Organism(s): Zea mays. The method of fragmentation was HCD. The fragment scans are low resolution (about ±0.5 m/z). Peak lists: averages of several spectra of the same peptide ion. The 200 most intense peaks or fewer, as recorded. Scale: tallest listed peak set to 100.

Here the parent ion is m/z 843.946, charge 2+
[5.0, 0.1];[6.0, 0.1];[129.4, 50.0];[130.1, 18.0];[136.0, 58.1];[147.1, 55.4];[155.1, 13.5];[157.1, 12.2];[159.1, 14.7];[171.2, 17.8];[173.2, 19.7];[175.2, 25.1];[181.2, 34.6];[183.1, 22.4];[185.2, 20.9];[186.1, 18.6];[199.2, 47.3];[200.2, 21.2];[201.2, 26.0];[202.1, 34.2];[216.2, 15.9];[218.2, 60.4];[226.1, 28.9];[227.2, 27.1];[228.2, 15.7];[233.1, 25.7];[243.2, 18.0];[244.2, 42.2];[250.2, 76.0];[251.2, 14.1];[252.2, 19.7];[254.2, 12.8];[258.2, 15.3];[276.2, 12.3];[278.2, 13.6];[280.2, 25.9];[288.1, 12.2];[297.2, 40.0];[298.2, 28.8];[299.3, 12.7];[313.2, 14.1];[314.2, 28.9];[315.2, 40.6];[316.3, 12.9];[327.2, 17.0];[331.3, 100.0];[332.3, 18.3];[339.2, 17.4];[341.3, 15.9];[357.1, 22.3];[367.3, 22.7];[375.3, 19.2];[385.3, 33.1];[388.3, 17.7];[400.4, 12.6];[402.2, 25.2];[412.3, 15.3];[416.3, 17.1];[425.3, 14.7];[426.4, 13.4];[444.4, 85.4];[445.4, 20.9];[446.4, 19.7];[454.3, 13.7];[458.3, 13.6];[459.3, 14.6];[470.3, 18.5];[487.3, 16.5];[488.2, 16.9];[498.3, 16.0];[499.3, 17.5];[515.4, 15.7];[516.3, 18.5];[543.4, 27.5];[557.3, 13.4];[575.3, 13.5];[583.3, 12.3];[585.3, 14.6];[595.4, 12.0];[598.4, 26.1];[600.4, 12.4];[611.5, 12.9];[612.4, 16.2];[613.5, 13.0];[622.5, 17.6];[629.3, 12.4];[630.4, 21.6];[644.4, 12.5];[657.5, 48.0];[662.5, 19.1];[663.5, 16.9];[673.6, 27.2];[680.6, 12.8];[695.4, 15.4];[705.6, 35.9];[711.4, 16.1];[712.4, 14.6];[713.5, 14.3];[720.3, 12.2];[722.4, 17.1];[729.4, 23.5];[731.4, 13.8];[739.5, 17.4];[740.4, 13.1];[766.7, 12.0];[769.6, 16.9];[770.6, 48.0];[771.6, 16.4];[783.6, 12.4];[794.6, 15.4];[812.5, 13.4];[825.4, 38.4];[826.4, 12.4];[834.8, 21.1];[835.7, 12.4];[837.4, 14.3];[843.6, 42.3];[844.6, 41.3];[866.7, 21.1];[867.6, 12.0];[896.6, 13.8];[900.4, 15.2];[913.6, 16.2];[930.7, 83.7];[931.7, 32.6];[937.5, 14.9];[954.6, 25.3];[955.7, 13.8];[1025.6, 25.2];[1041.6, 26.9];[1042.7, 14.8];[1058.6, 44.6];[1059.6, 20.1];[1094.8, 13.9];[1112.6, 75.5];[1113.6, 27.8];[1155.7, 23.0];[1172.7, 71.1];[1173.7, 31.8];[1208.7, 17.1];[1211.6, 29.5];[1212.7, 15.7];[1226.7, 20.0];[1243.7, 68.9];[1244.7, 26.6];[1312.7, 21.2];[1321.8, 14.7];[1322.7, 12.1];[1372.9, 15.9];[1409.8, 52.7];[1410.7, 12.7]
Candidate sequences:
1. ISNEANQC[+57.0215]LNVLLAK 99%
PTMs: carbamidomethylation on C8
Theoretical neutral mass: 1685.8771 Da
Matched intensity: 33%
Bond coverage: 13 of 14
Fragment annotation: 147.1 y1; 218.2 y2; 331.3 y3; 444.4 y4; 543.4 y5; 657.5 y6; 770.6 y7; 930.7 y8; 1058.6 y9; 1172.7 y10; 1243.7 y11; 1372.9 y12; 201.2 b2; 315.2 b3; 515.4 b5; 629.3 b6; 313.2 y3-H2O; 913.6 y8-NH3; 1041.6 y9-NH3; 183.1 b2-H2O; 297.2 b3-H2O; 498.3 b5-NH3; 612.4 b6-NH3; 900.4 b8-NH3; 173.2 a2; 416.3 a4; 487.3 a5; 445.4 y4 isotope; 771.6 y7 isotope; 931.7 y8 isotope; 1042.7 y9-NH3 isotope; 1059.6 y9 isotope; 1173.7 y10 isotope; 1244.7 y11 isotope